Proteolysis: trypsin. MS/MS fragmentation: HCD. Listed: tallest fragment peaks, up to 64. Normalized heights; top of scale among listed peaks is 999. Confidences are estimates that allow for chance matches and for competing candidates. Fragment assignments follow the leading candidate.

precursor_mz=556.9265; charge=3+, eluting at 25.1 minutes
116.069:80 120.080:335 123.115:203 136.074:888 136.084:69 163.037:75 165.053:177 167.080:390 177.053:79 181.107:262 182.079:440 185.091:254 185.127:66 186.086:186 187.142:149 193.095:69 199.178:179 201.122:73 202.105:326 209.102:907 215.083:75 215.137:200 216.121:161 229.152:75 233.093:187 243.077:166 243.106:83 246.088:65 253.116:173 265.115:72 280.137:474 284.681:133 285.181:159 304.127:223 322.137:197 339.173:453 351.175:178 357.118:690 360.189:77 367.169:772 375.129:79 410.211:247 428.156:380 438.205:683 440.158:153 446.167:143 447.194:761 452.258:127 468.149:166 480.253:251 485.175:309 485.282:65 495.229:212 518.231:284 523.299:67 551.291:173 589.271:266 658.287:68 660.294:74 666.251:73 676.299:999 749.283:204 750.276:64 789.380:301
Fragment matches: 182.08 = y1 +Y, 447.19 = y4 +HAG, 518.23 = y5 +A, 589.27 = y6 +A, 676.30 = y7 +S, 789.38 = y8 +I, 375.13 = b3 +EMN, 446.17 = b4 +A, 666.25 = b6 +GY, 658.29 = y7-H2O, 243.08 = b2-H2O, 357.12 = b3-H2O, 428.16 = b4-H2O, 485.18 = b5-H2O, 749.28 = b7-H2O, 750.28 = b7-NH3, 233.09 = a2, 243.11 = int(NAG), 280.14 = int(AAH), 304.13 = int(GYT-H2O), 322.14 = int(GYT), 351.18 = int(AAHA), 367.17 = int(SAAH), 136.07 = imm. Y
Top hit: EMNAGYTLISAAHAGY (very strong)
Theoretical neutral mass: 1667.7614 Da
Mass error: -2.2 ppm
Intensity explained: 52%
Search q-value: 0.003
Termini: one end was not made by the enzyme